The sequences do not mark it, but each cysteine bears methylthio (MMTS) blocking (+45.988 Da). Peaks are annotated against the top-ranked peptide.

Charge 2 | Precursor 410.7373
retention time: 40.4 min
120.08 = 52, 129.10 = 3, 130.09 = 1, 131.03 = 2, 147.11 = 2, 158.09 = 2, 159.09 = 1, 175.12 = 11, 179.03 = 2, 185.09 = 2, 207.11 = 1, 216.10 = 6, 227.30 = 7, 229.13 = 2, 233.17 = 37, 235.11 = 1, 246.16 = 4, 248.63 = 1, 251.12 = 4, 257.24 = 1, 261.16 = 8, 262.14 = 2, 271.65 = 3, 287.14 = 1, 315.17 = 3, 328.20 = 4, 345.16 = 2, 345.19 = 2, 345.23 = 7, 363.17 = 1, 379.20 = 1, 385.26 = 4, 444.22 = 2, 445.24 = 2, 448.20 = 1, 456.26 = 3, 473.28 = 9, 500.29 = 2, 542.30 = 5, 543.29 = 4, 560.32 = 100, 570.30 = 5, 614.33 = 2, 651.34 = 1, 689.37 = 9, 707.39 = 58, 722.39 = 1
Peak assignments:
  175.12 y(1)
  246.16 y(2)
  345.23 y(3)
  473.28 y(4)
  560.32 y(5)
  707.39 y(6)
  261.16 b(2)
  158.09 y(1)-NH3
  229.13 y(2)-NH3
  328.20 y(3)-NH3
  456.26 y(4)-NH3
  543.29 y(5)-NH3
  689.37 y(6)-H2O
  345.19 y(6)-H2O++
  233.17 a(2)
  207.11 internal-FS-CO
  216.10 internal-SQ
  235.11 internal-FS
  315.17 internal-SQV
  345.16 internal-FSQ-H2O
  363.17 internal-FSQ
  120.08 Imm-F
Match: IFSQVAR
Confidence: confident, 99%
Mods: none
Calculated mass: 819.4603 Da
Mass error: -0.3 ppm
Matched intensity: 85%
Backbone bonds with an ion: 6 of 6
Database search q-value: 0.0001
Observed mass: 819.460 Da

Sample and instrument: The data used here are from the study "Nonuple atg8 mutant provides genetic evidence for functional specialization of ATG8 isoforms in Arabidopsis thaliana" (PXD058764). The sample was sourced from Arabidopsis thaliana. Recorded for this sample: strain: Col-0; material: seedlings, 7-day-old; extract: streptavidin pull-down of biotinylated proteins, on-bead trypsin digest. Peptides were produced with trypsin as the protease. Acquisition: HCD on Orbitrap Exploris 480.